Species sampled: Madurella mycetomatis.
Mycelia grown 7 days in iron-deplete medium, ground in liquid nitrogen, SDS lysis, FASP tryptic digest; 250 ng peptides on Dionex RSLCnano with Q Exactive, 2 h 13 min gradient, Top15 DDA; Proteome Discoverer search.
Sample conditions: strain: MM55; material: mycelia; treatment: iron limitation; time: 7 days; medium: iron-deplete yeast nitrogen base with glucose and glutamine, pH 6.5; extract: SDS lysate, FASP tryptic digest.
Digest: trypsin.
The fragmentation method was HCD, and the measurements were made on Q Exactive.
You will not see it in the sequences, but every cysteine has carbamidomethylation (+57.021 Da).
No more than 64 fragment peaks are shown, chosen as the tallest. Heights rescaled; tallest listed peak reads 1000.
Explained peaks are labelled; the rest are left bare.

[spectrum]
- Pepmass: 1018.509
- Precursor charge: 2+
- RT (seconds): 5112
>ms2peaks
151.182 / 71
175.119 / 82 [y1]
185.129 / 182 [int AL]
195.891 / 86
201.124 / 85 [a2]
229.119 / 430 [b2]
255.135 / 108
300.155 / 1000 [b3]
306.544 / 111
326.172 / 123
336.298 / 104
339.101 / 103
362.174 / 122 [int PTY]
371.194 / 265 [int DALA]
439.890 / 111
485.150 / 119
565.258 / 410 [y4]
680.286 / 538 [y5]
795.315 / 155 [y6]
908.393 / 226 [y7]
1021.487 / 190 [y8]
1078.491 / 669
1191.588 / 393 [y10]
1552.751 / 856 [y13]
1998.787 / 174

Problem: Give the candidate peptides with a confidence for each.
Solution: LDALAPTYIGILDDCMVR - confident

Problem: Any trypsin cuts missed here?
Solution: It has none.